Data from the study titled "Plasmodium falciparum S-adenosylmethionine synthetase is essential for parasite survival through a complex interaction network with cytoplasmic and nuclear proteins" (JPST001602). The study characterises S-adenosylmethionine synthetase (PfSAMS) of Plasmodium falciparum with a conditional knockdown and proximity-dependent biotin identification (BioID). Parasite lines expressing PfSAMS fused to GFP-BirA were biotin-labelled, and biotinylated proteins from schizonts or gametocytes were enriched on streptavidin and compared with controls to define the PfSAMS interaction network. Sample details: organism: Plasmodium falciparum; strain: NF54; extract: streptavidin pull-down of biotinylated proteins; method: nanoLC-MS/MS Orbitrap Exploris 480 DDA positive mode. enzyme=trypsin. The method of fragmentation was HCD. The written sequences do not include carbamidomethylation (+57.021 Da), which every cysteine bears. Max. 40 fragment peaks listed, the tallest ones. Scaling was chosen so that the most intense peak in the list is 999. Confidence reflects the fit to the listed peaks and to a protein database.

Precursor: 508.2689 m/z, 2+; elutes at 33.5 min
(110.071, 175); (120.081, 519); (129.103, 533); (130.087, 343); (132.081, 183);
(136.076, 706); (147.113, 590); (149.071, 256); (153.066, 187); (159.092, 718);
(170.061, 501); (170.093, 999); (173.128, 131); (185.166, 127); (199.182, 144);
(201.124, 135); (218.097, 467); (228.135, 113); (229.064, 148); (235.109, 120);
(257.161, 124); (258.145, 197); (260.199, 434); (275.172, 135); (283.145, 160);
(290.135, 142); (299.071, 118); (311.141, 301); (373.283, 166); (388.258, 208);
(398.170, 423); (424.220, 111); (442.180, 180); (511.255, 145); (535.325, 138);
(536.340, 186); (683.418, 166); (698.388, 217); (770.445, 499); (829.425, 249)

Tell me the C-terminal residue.
Lysine (K)

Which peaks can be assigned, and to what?
120.081 [imm F]; 129.103 [y1-H2O]; 130.087 [y1-NH3]; 136.076 [imm Y]; 147.113 [y1]; 218.097 [a2]; 229.064 [b2-NH3]; 260.199 [y2]; 373.283 [y3]; 398.170 [int(SFY)]; 511.255 [int(SFYI)]; 536.340 [y4]; 683.418 [y5]; 770.445 [y6]

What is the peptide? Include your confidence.
NMSFYILK (0.99)

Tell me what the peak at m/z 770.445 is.
The peak at m/z 770.445 is y6: the last 6 residues (SFYILK), charge 1+.